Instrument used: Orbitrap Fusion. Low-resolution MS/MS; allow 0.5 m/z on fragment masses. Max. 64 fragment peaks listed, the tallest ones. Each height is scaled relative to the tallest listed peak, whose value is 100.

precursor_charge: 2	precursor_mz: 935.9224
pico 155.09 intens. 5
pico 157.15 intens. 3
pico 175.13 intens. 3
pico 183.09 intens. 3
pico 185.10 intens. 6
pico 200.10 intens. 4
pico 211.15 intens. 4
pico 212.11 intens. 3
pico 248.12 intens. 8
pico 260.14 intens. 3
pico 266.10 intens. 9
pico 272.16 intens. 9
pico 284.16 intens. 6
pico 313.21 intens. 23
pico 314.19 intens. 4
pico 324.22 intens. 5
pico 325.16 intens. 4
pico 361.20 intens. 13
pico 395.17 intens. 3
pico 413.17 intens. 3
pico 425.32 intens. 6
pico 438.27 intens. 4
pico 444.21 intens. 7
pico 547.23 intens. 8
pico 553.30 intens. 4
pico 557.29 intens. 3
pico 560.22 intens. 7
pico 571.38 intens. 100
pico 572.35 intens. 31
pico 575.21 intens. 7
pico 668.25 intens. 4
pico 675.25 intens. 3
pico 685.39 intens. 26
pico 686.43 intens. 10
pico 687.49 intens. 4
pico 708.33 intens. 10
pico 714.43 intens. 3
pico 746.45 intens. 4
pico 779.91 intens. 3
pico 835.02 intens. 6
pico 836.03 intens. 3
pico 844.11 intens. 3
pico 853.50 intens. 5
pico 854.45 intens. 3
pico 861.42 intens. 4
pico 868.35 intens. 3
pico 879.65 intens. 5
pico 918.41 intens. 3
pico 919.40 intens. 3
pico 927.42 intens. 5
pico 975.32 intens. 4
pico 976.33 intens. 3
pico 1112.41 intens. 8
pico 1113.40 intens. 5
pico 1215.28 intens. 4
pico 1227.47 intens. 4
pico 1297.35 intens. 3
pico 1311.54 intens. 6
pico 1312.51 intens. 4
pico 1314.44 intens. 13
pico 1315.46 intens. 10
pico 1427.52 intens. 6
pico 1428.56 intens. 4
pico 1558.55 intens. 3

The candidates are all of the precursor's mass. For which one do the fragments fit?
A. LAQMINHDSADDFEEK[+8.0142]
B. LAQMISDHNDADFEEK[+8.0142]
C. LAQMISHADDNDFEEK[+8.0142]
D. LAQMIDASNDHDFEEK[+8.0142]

Pick B, LAQMISDHNDADFEEK[+8.0142]. In terms of matched b and y ions, the counts are 18 for A, 22 for B, 18 for C and 18 for D.

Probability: 0.99
Annotation: 155.09 y1, 157.15 a2, 185.10 b2, 266.10 y2-H2O, 284.16 y2, 313.21 b3, 395.17 y3-H2O, 413.17 y3, 444.21 b4, 557.29 b5, 560.22 y4, 675.25 y5, 714.43 y12++, 746.45 y6, 779.91 y13++, 861.42 y7, 975.32 y8, 976.33 y8 13C, 1112.41 y9, 1113.40 y9 13C, 1227.47 y10, 1311.54 b12, 1312.51 b12 13C, 1314.44 y11, 1315.46 y11 13C, 1427.52 y12, 1428.56 y12 13C, 1558.55 y13